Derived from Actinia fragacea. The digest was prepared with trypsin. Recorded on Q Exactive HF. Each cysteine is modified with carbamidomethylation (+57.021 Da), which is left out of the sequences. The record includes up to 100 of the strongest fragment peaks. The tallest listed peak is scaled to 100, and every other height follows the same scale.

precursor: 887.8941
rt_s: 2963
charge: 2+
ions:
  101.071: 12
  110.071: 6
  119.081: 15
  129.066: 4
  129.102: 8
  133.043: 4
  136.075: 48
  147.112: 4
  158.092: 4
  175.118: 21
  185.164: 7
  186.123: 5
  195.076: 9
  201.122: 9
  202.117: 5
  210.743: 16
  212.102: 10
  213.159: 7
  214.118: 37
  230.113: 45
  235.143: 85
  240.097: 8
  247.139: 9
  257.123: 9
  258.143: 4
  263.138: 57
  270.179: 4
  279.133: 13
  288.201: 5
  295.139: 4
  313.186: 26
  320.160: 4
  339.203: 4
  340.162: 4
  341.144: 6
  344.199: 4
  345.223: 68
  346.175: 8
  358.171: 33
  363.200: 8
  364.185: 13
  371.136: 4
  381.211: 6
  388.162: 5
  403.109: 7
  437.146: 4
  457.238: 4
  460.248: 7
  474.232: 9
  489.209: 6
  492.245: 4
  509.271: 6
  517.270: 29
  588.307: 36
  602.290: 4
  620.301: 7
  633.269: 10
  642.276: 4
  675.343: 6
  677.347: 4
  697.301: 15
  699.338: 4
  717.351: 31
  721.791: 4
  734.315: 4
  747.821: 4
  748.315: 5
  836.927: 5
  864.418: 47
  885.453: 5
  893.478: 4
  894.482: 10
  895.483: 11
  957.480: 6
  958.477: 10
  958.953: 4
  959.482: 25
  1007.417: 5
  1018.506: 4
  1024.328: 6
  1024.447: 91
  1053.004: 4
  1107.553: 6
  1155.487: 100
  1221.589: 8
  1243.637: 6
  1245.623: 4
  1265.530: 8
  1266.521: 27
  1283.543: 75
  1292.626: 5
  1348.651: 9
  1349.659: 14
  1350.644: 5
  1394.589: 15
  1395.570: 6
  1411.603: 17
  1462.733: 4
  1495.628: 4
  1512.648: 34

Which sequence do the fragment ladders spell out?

The precursor, m/z 887.8941 with charge state 2+, has neutral mass 1773.774 Da.

In the y series, reading runs from the C-terminus and begins at water plus a proton (19.018):
y1 175.118: +156.100 = R
y2 288.201: +113.083 = L/I
y3 345.223: +57.022 = G
y4 460.248: +115.025 = D
y5 517.270: +57.022 = G
y6 588.307: +71.037 = A
y7 717.351: +129.044 = E
y8 864.418: +147.067 = F
y9 1024.447: +160.029 = C(+57.02)
y10 1155.487: +131.040 = M
y11 1283.543: +128.056 = Q
y12 1411.603: +128.060 = Q
y13 1512.648: +101.045 = T
Whole peptide (MH+) minus the last y ion: 262.13 = a gap consistent with V + Y

b series (read from the N-terminus; start 1.007, a proton):
b2 263.138: +262.131 = a gap consistent with V + Y
b3 364.185: +101.047 = T
b4 492.245: +128.060 = Q
b5 620.301: +128.056 = Q

From these steps alone: <gap 262.131>TQQMCFEAGDGLR. L is written for L/I.

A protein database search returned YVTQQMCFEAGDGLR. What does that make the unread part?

Gap 262.131 -> YV (262.132)
Calculated mass 1773.781 Da; observed 1773.774 Da.

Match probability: 99%
Annotated peaks: y1+ 175.12 | y2+ 288.20 | y3+ 345.22 | y4+ 460.25 | y5+ 517.27 | y6+ 588.31 | y7+ 717.35 | y8+ 864.42 | y9+ 1024.45 | y10+ 1155.49 | y11+ 1283.54 | y11++ 642.28 | y12+ 1411.60 | y13+ 1512.65 | b2+ 263.14 | b3+ 364.19 | b4+ 492.25 | b5+ 620.30 | y1-NH3+ 158.09 | y7-H2O+ 699.34 | y9-NH3+ 1007.42 | y11-H2O+ 1265.53 | y11-NH3+ 1266.52 | y11-H2O++ 633.27 | y12-NH3+ 1394.59 | y12-H2O++ 697.30 | y13-NH3+ 1495.63 | y13-H2O++ 747.82 | y13-NH3++ 748.32 | b3-H2O+ 346.18 | b4-H2O+ 474.23 | b5-H2O+ 602.29 | b6-NH3+ 734.32 | a2+ 235.14 | internal AG 129.07 | internal VT 201.12 | internal TQ-CO 202.12 | internal TQ-H2O 212.10 | internal TQ 230.11 | internal QQ 257.12 | internal TQQ-H2O 340.16 | internal TQQ 358.17 | internal QQM 388.16 | internal CFE 437.15 | internal VTQQ 457.24 | internal TQQM 489.21 | imm(Q) 101.07 | imm(C(cam)) 133.04 | imm(Y) 136.08